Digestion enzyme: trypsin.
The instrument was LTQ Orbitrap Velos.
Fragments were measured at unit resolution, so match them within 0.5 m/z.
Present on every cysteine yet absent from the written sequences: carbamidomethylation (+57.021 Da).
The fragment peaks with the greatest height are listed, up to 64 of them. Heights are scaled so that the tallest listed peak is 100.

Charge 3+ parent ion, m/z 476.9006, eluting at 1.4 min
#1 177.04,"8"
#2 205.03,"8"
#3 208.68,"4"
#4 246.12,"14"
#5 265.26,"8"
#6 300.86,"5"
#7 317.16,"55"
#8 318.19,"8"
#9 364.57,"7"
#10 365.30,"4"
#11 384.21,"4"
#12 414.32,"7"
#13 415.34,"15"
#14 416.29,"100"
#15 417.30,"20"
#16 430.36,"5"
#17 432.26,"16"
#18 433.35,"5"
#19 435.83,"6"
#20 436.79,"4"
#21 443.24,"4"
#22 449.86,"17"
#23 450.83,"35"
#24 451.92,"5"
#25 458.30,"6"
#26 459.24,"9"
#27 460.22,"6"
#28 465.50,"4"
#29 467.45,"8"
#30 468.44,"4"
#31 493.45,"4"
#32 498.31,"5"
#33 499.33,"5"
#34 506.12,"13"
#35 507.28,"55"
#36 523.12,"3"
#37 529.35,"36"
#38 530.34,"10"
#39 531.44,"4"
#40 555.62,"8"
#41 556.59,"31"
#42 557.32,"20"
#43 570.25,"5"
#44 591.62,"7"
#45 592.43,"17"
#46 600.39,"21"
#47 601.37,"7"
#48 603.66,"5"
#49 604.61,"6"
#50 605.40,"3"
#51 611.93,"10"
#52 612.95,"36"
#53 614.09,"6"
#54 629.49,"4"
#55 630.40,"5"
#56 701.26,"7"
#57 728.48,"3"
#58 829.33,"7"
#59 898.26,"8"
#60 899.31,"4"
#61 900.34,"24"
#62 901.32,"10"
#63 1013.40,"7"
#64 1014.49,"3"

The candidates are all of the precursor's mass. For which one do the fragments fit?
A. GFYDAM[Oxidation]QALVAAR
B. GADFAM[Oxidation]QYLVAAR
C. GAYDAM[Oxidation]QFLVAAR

A, which is GFYDAM[Oxidation]QALVAAR.

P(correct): 99%
Labelled peaks: 246.12 y2 | 317.16 y3 | 416.29 y4 | 529.35 y5 | 600.39 y6 | 300.86 y6^2+ | 728.48 y7 | 612.95 y11^2+ | 205.03 b2 | 701.26 b6 | 829.33 b7 | 415.34 b7^2+ | 900.34 b8 | 450.83 b8^2+ | 1013.40 b9 | 507.28 b9^2+ | 556.59 b10^2+ | 592.43 b11^2+ | 177.04 a2 | 417.30 y4 iso1 | 530.34 y5 iso1 | 601.37 y6 iso1 | 901.32 b8 iso1 | 1014.49 b9 iso1